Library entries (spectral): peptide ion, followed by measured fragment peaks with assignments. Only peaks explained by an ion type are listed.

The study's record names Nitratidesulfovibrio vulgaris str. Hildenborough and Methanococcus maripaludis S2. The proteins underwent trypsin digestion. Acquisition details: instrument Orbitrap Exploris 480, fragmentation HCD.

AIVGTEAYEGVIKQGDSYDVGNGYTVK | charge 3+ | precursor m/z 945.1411
129.103	85	y1-18
136.075	25	Y immonium
147.113	29	y1
157.134	100	a2
185.129	88	b2
738.390	41	y7
815.898	19	y15^2
837.443	31	y8
872.436	27	y16^2
950.483	34	y18^2
952.477	17	y9
1096.533	37	y20^2
1115.529	17	y10
1125.053	20	b22-18^2
1132.062	44	y21^2
1196.588	20	y22^2
1202.587	29	y11
1275.618	83	y24^2
1316.612	19	y25-17^2
1325.135	47	y25^2
1374.626	25	y13
P(correct): 99%

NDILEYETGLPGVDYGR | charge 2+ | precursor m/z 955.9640
136.076	2	Y immonium
175.119	3	y1
199.181	2	int(IL-28)
202.083	4	a2
227.176	3	int(IL)
230.078	30	b2
232.141	3	y2
243.134	5	int(LE)
293.113	2	int(EY)
315.167	7	a3
325.152	2	b3-18
326.134	2	b3-17
342.203	1	int(DIL)
343.162	57	b3
356.219	3	int(ILE)
369.175	2	int(PGVD)
395.205	23	y3
406.198	3	int(LEY)
439.219	2	b4-17
456.247	14	b4
471.245	2	int(DILE)
510.232	11	y4
535.244	2	int(LEYE)
557.298	2	a5
567.281	2	b5-18
568.263	3	b5-17
585.289	12	b5
609.306	1	y5
666.323	4	y6
731.330	2	b6-17
746.350	3	y7-17
748.355	4	b6
763.375	100	y7
876.460	9	y8
933.481	31	y9
1017.458	3	b9-18
1034.529	31	y10
1145.565	4	y11-18
1148.558	2	b10
1163.572	27	y11
1308.623	1	y12-18
1326.636	33	y12
1437.668	4	y13-18
1455.680	20	y13
1568.764	12	y14
P(correct): 99%

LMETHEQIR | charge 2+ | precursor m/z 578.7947
104.053	7	M immonium
110.072	14	H immonium
158.093	3	y1-17
175.120	20	y1
217.137	75	a2
233.096	3	int(ME-28)
239.115	6	int(TH)
242.151	2	int(QI)
245.132	31	b2
261.091	10	int(ME)
288.204	6	y2
341.686	26	y5^2
350.148	3	int(ETH-18)
362.138	3	int(MET)
368.158	4	int(ETH)
374.173	8	b3
383.206	3	y6-18^2
392.210	33	y6^2
416.262	19	y3
447.727	32	y7-18^2
456.731	25	y7^2
513.247	8	y8-18^2
522.252	57	y8^2
545.305	45	y4
569.789	11	parent-18^2
584.289	5	a5
612.280	4	b5
665.336	2	y5-17
682.365	56	y5
741.332	3	b6
765.407	4	y6-18
766.390	3	y6-17
783.413	62	y6
869.390	6	b7
894.448	12	y7-18
912.456	100	y7
982.474	3	b8
1043.497	20	y8
P(correct): 99%

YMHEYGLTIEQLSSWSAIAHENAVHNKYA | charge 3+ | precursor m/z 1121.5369
110.072	63	H immonium
136.077	18	Y immonium
267.110	46	int(HE)
381.217	23	y3
432.171	100	b3
495.260	26	y4
561.213	92	b4
591.791	19	y10^2
632.315	52	y5
724.275	55	b5
781.308	26	b6
894.388	43	b7
916.471	16	y8
977.438	19	b8-18
1045.527	19	y9
1063.521	16	y19^2
1115.557	36	parent-18^3
1128.049	17	y20^2
1182.571	33	y10
1184.603	25	y21^2
1235.121	30	y22^2
1235.604	40	y11-18
1237.578	21	b10
1253.594	61	y11
1366.175	29	b24^2
1401.716	57	y25^2
1457.736	17	y26-17^2
1466.251	30	y26^2
1478.730	15	b12
1525.768	17	y27-18^2
P(correct): 99%

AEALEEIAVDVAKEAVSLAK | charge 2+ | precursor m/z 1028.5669
129.103	24	y1-18
147.113	14	y1
185.128	9	int(AL)
201.087	18	b2
201.124	8	y2-17
218.150	17	y2
272.125	45	b3
314.170	14	int(EAL)
372.179	12	int(LEE)
385.208	22	b4
418.270	24	y4
443.211	21	int(EALE)
486.258	11	a5
496.240	9	b5-18
514.251	27	b5
588.369	9	y6
625.277	8	b6-18
643.296	57	b6
717.409	9	y7
756.383	41	b7
771.936	15	y15^2
827.424	30	b8
836.451	16	y16^2
845.494	15	y8
892.999	20	y17^2
916.538	24	y9
926.493	8	b9
928.516	13	y18^2
1015.608	17	y10
1019.546	15	parent-18^2
1020.035	7	parent-17^2
1041.514	8	b10
1130.645	62	y11
1140.571	9	b11
1211.625	8	b12
1229.711	57	y12
1300.748	100	y13
1413.841	34	y14
1542.866	19	y15
1671.906	15	y16
P(correct): 99%